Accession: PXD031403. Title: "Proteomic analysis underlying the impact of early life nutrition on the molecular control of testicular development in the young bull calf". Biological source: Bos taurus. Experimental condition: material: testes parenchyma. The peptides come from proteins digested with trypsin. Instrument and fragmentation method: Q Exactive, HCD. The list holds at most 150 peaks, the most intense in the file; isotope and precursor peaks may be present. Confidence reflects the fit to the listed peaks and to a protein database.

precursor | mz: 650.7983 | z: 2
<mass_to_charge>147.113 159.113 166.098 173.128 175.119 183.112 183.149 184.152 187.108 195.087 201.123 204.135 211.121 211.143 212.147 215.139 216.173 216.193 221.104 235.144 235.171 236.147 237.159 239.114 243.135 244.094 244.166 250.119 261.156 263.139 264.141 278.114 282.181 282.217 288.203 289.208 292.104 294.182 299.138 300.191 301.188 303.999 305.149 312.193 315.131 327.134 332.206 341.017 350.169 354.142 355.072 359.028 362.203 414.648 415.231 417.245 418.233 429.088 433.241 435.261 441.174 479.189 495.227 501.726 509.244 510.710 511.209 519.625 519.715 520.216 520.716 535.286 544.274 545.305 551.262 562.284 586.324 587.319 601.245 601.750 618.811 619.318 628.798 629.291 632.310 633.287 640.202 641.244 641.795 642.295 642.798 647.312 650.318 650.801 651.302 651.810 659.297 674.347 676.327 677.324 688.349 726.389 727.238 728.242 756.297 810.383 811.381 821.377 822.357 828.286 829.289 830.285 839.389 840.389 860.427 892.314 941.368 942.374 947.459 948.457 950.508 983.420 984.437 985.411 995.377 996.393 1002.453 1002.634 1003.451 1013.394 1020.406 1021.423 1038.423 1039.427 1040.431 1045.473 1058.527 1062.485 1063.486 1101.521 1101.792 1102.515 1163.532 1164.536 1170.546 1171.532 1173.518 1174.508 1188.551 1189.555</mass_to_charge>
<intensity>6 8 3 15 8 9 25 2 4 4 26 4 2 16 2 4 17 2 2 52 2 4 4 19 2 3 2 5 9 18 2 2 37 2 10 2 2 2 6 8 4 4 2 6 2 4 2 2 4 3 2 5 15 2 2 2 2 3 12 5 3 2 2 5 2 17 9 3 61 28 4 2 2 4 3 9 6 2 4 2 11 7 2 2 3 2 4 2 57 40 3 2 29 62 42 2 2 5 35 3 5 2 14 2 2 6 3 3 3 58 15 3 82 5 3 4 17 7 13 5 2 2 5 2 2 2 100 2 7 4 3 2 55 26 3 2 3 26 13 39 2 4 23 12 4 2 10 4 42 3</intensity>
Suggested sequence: HTDSWEQELR
Certainty: confident
Explained intensity: 23%
Cleavages seen: 9 of 9
Protein match: Proline, glutamate and leucine rich protein 1 (PELP1, E1BDV5)
Position in protein: 357-366
Species: Bos taurus
Precursor neutral mass: 1299.582 Da
Residues the ladder does not order: none
What each peak is: 175.119: y1, 211.121: a2, 221.104: b2-H2O, 239.114: b2, 288.203: y2, 289.208: y2+i, 354.142: b3, 417.245: y3, 441.174: b4, 545.305: y4, 641.795: parent-H2O^2, 642.295: parent-H2O^2+i, 642.798: parent-H2O^2+2i, 650.801: parent^2, 651.302: parent^2+i, 674.347: y5, 756.297: b6, 860.427: y6, 947.459: y7, 948.457: y7+i, 995.377: b8-H2O, 1013.394: b8, 1062.485: y8, 1063.486: y8+i, 1163.532: y9, 1164.536: y9+i
Likely interfering peptide: ISVYYNEATGGK, charge 2, m/z 651.32; its peaks: 147.113: y1, 201.123: b2, 204.135: y2, 261.156: y3, 300.191: b3, 362.203: y4, 433.241: y5, 562.284: y6, 676.327: y7, 839.389: y8, 1002.453: y9, 1101.521: y10, 1188.551: y11